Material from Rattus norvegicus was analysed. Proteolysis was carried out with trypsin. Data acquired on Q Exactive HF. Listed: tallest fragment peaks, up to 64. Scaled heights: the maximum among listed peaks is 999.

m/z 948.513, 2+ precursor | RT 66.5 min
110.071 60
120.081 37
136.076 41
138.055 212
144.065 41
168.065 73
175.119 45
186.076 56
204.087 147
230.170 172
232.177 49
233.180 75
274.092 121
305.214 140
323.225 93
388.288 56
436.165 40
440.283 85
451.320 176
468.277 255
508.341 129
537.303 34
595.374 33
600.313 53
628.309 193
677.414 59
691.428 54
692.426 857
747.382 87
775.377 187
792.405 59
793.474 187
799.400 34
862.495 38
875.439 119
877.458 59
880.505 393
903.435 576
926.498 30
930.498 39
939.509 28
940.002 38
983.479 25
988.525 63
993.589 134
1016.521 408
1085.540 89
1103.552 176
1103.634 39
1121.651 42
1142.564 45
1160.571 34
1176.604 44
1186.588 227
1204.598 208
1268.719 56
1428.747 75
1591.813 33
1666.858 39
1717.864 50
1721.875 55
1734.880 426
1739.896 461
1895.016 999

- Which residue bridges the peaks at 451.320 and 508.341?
  The step is 57.021; glycine (G) has residue mass 57.021 and matches it.

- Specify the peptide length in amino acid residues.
  Residue count: 11.

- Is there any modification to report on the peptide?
  Yes - a TMTpro tag on the N-terminus, carbamidomethylation on C2 and a TMTpro tag on K11.

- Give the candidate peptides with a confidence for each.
  1. (+304.21)-YC(+57.02)FQISTPSGK(+304.21) - 0.99

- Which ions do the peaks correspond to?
  120.08: imm(F) | 136.08: imm(Y) | 305.21: cleaved tag | 436.17: int(C(+57.02)FQ) | 440.28: a1 | 451.32: y1 | 468.28: b1 | 508.34: y2 | 595.37: y3 | 600.31: a2 | 628.31: b2 | 692.43: y4 | 747.38: a3 | 775.38: b3 | 793.47: y5 | 862.50: y6-H2O | 875.44: a4 | 880.51: y6 | 903.44: b4 | 939.51: precursor-H2O++ | 940.00: precursor-NH3++ | 988.53: a5 | 993.59: y7 | 1016.52: b5 | 1085.54: b6-H2O | 1103.55: b6 | 1103.63: y8-H2O | 1121.65: y8 | 1176.60: a7 | 1186.59: b7-H2O | 1204.60: b7 | 1268.72: y9 | 1428.75: y10